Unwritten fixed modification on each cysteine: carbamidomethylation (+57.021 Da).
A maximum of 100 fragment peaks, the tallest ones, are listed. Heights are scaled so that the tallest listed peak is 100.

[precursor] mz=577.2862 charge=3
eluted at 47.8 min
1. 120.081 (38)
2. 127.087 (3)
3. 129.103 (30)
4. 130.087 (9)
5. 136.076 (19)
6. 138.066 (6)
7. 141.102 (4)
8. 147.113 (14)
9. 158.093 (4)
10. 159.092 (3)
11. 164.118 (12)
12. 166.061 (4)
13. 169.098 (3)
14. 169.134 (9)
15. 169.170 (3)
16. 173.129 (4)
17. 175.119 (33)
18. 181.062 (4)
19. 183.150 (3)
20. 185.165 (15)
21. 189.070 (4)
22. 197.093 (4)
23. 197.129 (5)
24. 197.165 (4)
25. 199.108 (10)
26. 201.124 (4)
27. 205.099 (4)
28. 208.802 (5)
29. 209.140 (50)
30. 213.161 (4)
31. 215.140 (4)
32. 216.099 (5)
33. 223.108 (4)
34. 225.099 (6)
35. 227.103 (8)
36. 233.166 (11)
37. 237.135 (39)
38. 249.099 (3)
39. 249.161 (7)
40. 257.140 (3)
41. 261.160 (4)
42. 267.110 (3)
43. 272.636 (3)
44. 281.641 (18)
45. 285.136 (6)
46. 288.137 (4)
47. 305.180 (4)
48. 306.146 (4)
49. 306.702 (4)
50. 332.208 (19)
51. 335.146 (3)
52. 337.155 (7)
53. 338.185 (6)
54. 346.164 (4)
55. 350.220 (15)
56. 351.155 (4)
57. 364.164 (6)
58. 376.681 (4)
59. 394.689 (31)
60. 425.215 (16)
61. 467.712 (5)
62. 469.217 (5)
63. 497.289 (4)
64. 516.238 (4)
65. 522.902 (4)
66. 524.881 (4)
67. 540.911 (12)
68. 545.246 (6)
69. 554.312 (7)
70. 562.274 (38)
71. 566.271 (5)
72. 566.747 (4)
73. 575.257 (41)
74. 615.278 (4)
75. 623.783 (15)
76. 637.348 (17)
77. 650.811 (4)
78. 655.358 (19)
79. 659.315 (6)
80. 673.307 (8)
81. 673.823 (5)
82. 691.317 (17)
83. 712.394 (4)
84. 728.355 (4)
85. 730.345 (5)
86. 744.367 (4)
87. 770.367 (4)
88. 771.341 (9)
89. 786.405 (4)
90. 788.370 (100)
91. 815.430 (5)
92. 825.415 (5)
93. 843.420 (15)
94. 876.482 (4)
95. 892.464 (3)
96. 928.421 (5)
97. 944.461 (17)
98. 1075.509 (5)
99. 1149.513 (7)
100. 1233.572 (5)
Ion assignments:
y1 +R 175.12
y2 +Y 338.19
y3 +S 425.22
y4 +H 562.27
y4^2 281.64
y5 +E 691.32
y5^2 346.16
y6 +P 788.37
y6^2 394.69
y8 +GV 944.46
y9 +M 1075.51
y11 +GT 1233.57
b2 +HV 237.14
b3 +I 350.22
b4 +F 497.29
b5 +G 554.31
b6 +T 655.36
b7 +M 786.41
b8 +G 843.42
y1-NH3 158.09
y4-NH3 545.25
y4-H2O^2 272.64
y5-H2O 673.31
y5-H2O^2 337.16
y6-H2O 770.37
y6-NH3 771.34
b3-H2O 332.21
b6-H2O 637.35
b8-H2O 825.42
a2 209.14
a8 815.43
internal VP-CO 169.13
internal VI-CO 185.17
internal MG 189.07
internal VP 197.13
internal PE-CO 199.11
internal FG 205.10
internal VI 213.16
internal HS 225.10
internal PE 227.10
internal IF-CO 233.17
internal EH-H2O 249.10
internal IF 261.16
internal EH 267.11
internal MGV 288.14
internal FGT 306.15
internal PEH 364.16
F immonium 120.08
Y immonium 136.08
First choice: HVIFGTMGVPEHSYR, probability 0.99
Monoisotopic mass: 1728.8406 Da
Matched intensity: 68%
Cleavages seen: 13 of 14
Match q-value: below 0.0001
From protein: Thy-1 membrane glycoprotein (THY1, A0ABI7YUA5)
Protein positions: 61-75
Protein's organism: Felis catus
Measured neutral mass: 1728.837 Da
Residues the ladder does not order: H1-V2

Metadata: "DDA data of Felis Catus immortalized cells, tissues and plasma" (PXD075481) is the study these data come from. The sample originates from Felis catus. Sample conditions: material: brain tissue; health: healthy. Peptides were generated by digestion with trypsin. Instrument: Q Exactive HF (fragmentation by HCD).